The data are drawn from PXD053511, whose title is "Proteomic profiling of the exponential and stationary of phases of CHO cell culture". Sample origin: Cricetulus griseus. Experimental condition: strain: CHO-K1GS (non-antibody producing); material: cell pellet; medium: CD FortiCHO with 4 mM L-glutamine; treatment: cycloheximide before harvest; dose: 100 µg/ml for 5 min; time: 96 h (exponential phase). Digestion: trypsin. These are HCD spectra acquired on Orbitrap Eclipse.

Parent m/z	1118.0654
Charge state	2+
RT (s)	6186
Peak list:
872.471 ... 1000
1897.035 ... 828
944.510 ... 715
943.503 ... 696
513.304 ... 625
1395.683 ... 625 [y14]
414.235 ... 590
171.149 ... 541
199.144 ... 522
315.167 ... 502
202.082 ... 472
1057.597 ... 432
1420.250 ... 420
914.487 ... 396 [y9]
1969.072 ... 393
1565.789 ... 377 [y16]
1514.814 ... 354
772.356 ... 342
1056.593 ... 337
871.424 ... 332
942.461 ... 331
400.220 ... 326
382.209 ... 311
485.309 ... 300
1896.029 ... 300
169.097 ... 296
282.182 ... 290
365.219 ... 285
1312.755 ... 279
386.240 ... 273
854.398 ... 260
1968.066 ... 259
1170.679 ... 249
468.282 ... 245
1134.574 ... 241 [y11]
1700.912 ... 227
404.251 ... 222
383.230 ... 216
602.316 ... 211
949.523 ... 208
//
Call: ELENALGIGGFGYPAMAAINAR, 60%
Measured neutral mass: 2234.116 Da